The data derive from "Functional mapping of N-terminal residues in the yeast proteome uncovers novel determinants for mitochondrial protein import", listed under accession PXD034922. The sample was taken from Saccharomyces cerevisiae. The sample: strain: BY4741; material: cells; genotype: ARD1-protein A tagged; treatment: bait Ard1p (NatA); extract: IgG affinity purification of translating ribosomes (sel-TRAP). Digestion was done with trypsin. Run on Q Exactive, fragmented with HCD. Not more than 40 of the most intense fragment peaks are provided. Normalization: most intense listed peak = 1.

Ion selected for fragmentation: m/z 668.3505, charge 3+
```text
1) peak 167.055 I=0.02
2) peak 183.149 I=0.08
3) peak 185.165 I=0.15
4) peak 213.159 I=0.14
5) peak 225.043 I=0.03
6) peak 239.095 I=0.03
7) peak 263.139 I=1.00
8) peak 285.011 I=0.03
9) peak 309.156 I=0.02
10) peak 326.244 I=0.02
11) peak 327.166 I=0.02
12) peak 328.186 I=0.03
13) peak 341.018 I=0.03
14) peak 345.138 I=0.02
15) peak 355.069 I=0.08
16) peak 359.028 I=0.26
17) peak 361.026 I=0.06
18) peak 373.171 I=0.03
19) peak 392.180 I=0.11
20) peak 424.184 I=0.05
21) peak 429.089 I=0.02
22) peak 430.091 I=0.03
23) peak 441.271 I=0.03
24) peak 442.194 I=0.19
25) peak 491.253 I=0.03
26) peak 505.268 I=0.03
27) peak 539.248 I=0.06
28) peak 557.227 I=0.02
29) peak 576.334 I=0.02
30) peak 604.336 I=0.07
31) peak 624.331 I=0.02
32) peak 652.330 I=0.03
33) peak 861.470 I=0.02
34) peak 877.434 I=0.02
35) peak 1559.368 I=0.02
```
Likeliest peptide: IVLDYLSGLDPTQDPIPF - 90%
Mods: none; Calculated monoisotopic mass: 2002.0299 Da; Intensity explained: 72%; Backbone bonds with an ion: 6 of 17; Protein: N-terminal acetyltransferase A complex subunit NAT1 (NAT1, P12945); Residues: 366-383; Organism: Saccharomyces cerevisiae; Neutral mass: 2002.030 Da; Order taken from the database: I1-V2, L6-G8, L9-I16, P17-F18
Peak identities:
185.165  a(2)
213.159  b(2)
263.139  y(2)
309.156  int. PTQ-H2O
326.244  b(3)
327.166  int. PTQ
328.186  int. VLD
345.138  int. TQD
373.171  int. SGLD
392.180  int. LDY
441.271  b(4)
442.194  int. DPTQ
491.253  int. VLDY
505.268  int. LDYL
539.248  int. PTQDP
576.334  a(5)
604.336  b(5)
652.330  int. PTQDPI
861.470  b(8)